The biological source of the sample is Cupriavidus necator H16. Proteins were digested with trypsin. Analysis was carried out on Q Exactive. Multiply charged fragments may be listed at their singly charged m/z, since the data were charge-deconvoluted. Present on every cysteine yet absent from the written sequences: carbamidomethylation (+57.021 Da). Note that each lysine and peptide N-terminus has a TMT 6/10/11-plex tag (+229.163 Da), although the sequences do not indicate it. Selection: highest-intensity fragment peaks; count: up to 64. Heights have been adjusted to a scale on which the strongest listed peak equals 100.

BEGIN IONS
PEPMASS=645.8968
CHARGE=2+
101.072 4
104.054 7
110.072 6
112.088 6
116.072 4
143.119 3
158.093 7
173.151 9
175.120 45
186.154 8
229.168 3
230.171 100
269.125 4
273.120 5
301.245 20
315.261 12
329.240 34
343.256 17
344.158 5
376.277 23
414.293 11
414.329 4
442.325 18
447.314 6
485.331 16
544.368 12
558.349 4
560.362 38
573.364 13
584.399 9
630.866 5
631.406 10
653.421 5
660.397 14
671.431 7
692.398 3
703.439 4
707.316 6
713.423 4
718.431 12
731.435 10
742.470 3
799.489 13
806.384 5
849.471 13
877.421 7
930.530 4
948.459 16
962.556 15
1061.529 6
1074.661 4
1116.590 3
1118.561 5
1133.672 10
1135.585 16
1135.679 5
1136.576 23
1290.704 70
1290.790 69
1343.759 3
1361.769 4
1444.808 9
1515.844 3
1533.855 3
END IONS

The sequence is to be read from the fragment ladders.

For precursor m/z 645.8968 and charge 2+: neutral mass 1289.779 Da.

y series, C-terminal end first, starting from the mass of water plus a proton (19.018):
y1 376.277: +357.259 = K(+229.16)
y3 560.362: +184.085 = possibly P + S
y5 718.431: +158.069 = possibly A + S, or G + T
y6 849.471: +131.040 = M
y7 962.556: +113.085 = L/I
What remains between the final y ion and the whole peptide (MH+)? 328.23 = V with the terminal +229.16

b ions read from the N-terminal end; the starting point is a proton (1.007):
b1 329.240: +328.233 = V with the terminal +229.16
b2 442.325: +113.085 = L/I
b3 573.364: +131.039 = M
b4 660.397: +87.033 = S
b5 731.435: +71.038 = A
Subtracting water and the last b ion from MH+: 541.34 = a stretch that the mass alone does not identify

Reading, N- to C-terminus: VLMSA(184.085 Da)K (unresolved stretches are given as masses). Read L as L or I.

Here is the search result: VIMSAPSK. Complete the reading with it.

Gap 184.085 -> PS (184.085)
Total: 1289.778 Da calculated, 1289.779 Da from the precursor.

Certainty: 0.99
Explained peaks:
ion	m/z
y(1)	376.277
y(3)	560.362
y(5)	718.431
y(6)	849.471
y(7)	962.556
b(1)	329.240
b(2)	442.325
b(3)	573.364
b(4)	660.397
b(5)	731.435
b(5)-H2O	713.423
a(1)	301.245
a(2)	414.329
a(5)	703.439
parent	1290.790
M immonium	104.054
cleaved tag	230.171